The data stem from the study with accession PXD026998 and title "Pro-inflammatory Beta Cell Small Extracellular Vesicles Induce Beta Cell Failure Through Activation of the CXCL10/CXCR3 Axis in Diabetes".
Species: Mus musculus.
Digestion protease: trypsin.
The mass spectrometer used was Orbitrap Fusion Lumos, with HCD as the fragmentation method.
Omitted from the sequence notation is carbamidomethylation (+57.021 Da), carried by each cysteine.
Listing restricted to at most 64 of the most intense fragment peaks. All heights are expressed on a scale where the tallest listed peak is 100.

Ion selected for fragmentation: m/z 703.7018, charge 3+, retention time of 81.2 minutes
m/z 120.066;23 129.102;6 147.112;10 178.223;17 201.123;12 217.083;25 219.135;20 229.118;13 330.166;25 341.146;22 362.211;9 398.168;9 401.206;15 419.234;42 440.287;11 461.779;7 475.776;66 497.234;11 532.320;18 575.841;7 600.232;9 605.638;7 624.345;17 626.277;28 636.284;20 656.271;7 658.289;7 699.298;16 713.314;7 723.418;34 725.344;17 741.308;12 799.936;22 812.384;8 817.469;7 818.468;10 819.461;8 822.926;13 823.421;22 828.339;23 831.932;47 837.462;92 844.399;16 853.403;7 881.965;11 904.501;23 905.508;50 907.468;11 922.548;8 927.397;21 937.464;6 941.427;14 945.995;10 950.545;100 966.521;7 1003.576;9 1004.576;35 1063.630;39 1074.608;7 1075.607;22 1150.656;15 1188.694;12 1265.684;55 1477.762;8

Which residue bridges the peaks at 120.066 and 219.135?
A residue mass of 99.068, that of valine (V), matches the observed gap of 99.069.

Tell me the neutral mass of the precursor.
A neutral mass of 2108.084 Da follows from (m/z − 1.00728) × 3.

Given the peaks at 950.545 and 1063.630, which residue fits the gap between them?
Gap of 113.085 observed, consistent with residue mass 113.084 for leucine or isoleucine (L/I).

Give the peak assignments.
y1+ (120.066), y2+ (219.135), y8+ (844.399), b5+ (624.345), b6+ (723.418), b6++ (362.211), b7+ (837.462), b7++ (419.234), b8+ (950.545), b8++ (475.776), b9+ (1063.630), b9++ (532.320), b10+ (1150.656), b10++ (575.841), b11+ (1265.684), b13+ (1477.762), b15++ (831.932), b17++ (945.995), y2-H2O+ (201.123), y3-H2O+ (330.166), y9-H2O+ (941.427), b7-H2O+ (819.461), b15-H2O++ (822.926), b15-NH3++ (823.421), b17-NH3++ (937.464), a8+ (922.548), internal VE (229.118), internal PDQ (341.146), internal PDQG (398.168), internal LVNL (440.287), internal PDQGV (497.234), internal PDQGVE (626.277)

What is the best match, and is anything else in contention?
RPQELVNLLSDPDQGVEVT 99%